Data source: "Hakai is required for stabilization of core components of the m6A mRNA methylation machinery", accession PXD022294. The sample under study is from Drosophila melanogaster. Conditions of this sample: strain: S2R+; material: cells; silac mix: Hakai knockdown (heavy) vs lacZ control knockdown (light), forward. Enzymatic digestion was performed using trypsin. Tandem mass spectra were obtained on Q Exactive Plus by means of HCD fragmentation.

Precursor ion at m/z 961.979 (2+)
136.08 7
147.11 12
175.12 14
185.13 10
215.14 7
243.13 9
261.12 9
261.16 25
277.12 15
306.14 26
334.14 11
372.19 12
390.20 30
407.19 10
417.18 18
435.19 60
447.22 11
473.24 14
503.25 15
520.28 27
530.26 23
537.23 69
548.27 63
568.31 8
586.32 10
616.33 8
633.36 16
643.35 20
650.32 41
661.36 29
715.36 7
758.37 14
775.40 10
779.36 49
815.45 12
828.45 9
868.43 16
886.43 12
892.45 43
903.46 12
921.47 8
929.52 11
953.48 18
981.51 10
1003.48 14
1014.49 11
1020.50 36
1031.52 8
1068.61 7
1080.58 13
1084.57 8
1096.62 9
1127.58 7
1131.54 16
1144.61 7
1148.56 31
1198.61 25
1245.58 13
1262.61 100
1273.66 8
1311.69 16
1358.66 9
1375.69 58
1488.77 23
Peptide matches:
1. TGFELLNQQLEIM[Oxidation]ENK (prob. 99%)
Mods: oxidation on M13 | Chemical formula: C83H135N21O29S | Calculated mass: 1921.9455 Da | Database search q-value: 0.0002 | Source protein: Glucose-6-phosphate 1-dehydrogenase (G6pd, P12646) | Organism: Drosophila melanogaster | Precursor neutral mass: 1921.943 Da | Residues whose order the peaks leave open: T1-F3
Peak identities:
  147.11 y1
  261.16 y2
  390.20 y3
  537.23 y4
  650.32 y5
  779.36 y6
  892.45 y7
  1020.50 y8
  1148.56 y9
  1262.61 y10
  1375.69 y11
  1488.77 y12
  306.14 b3
  435.19 b4
  548.27 b5
  661.36 b6
  775.40 b7
  903.46 b8
  1031.52 b9
  1144.61 b10
  372.19 y3-H2O
  473.24 y4-CH4SO
  586.32 y5-CH4SO
  715.36 y6-CH4SO
  1003.48 y8-NH3
  1084.57 y9-CH4SO
  1131.54 y9-NH3
  1198.61 y10-CH4SO
  1245.58 y10-NH3
  1311.69 y11-CH4SO
  1358.66 y11-NH3
  417.18 b4-H2O
  530.26 b5-H2O
  643.35 b6-H2O
  758.37 b7-NH3
  886.43 b8-NH3
  1014.49 b9-NH3
  1127.58 b10-NH3
  407.19 a4
  520.28 a5
  633.36 a6
  953.48 parent-NH3++
  215.14 internal EL-CO
  243.13 internal EL
  261.12 internal IM[Oxidation]
  277.12 internal FE
  334.14 internal GFE
  447.22 internal GFEL
  503.25 internal LEIM[Oxidation]